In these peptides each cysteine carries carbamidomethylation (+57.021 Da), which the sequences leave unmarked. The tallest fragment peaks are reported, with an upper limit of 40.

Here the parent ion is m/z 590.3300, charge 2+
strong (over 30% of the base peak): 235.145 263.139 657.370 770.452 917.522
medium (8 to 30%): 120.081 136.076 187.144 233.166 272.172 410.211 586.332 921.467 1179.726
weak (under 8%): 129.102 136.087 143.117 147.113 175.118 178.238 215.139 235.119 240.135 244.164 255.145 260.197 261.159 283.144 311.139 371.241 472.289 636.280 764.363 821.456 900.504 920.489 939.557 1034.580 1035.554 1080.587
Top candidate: VYFLANTVPR (confidence 99%)
Modifications: none; Elemental formula: C56H86N14O14; Bonds covered: 9 of 9; Protein's organism: Trichoplusia ni; Measured neutral mass: 1178.645 Da; Order not shown by the fragments: none
What each peak is:
mz,ion
917.522,y8
657.370,y6
770.452,y7
235.145,a2
263.139,b2
136.076,Y immonium
586.332,y5
272.172,y2
120.081,F immonium
233.166,internal FL-CO
410.211,b3
1080.587,y9
261.159,internal FL
472.289,y4
255.145,y2-NH3
311.139,internal YF
283.144,internal YF-CO
175.118,y1
900.504,y8-NH3
371.241,y3

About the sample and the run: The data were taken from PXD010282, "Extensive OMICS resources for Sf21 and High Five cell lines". Species listed for the study: Spodoptera frugiperda and Trichoplusia ni. Sample conditions: strain: High Five; material: cells; extract: tryptic peptides, high pH reversed-phase prefractionated; method: MaxQuant Andromeda peak list, HCD FTMS. Proteins were digested with trypsin. Fragment peaks have been charge-reduced to 1+ wherever their charge could be determined.